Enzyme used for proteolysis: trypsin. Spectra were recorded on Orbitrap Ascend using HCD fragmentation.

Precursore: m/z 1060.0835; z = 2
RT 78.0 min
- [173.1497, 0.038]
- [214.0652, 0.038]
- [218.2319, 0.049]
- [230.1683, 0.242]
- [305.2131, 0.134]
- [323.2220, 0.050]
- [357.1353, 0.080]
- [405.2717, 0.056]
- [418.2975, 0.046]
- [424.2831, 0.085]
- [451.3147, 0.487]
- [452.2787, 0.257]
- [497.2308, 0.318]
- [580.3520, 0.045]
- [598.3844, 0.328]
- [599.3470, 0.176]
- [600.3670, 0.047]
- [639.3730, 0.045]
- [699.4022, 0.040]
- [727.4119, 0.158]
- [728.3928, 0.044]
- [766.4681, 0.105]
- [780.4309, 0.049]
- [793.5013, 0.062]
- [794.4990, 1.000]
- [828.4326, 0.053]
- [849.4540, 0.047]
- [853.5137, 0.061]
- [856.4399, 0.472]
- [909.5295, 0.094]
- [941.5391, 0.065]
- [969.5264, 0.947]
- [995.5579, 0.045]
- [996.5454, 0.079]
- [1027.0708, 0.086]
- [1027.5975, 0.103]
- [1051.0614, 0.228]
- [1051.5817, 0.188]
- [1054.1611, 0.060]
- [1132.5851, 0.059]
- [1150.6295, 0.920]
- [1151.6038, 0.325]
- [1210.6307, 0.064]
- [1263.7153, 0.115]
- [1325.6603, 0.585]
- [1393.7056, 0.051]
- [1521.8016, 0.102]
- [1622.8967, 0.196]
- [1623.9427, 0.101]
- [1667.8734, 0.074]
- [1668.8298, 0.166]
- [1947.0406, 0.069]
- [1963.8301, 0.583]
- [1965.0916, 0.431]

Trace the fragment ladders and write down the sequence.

The precursor has m/z 1060.0835 and charge 2+, which gives a neutral mass of 2118.152 Da.

y ladder as read from the C-terminus, with water plus a proton (19.018) as the base:
y1 451.3147: +432.2969 = K(+304.21)
y2 598.3844: +147.0697 = F
y4 794.4990: +196.1146 = a gap that fits P + V (order open)
y5 909.5295: +115.0305 = D
y6 996.5454: +87.0159 = S
y8 1150.6295: +154.0841 = a gap that fits G + P (order open)
y9 1263.7153: +113.0858 = L/I
y 1667.8734: +404.1581 = a gap of unknown composition
Final y -> MH+: 451.29 = F with the terminal +304.21

The b ions, taken from the N-terminus, build up from a proton (1.007):
b1 452.2787: +451.2714 = F with the terminal +304.21
b2 599.3470: +147.0683 = F
b3 727.4119: +128.0649 = Q
b4 856.4399: +129.0280 = E
b5 969.5264: +113.0865 = L/I
b 1210.6307: +241.1043 = a gap of unknown composition
b 1325.6603: +115.0296 = D

The steps fix [+304.2071]-FFQEL[154.0841 Da]SD[196.1146 Da]FK[+304.2071], where a mass stands for residues that they leave open. L stands for leucine or isoleucine, which have the same mass.

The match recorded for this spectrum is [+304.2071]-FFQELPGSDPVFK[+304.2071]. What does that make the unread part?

- PG: calculated 154.074, observed 154.0841
- PV: calculated 196.121, observed 196.1146
The peptide's calculated mass is 2118.165 Da.

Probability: 0.99
Peak annotations:
mz,ion
305.2131,cleaved tag
357.1353,internal PGSD
424.2831,a1
451.3147,y1
452.2787,b1
598.3844,y2
599.3470,b2
699.4022,a3
727.4119,b3
794.4990,y4
856.4399,b4
909.5295,y5
941.5391,a5
969.5264,b5
996.5454,y6
1051.0614,prec-H2O^2
1051.5817,prec-NH3^2
1150.6295,y8
1210.6307,b8
1263.7153,y9
1325.6603,b9
1667.8734,y12
1668.8298,b12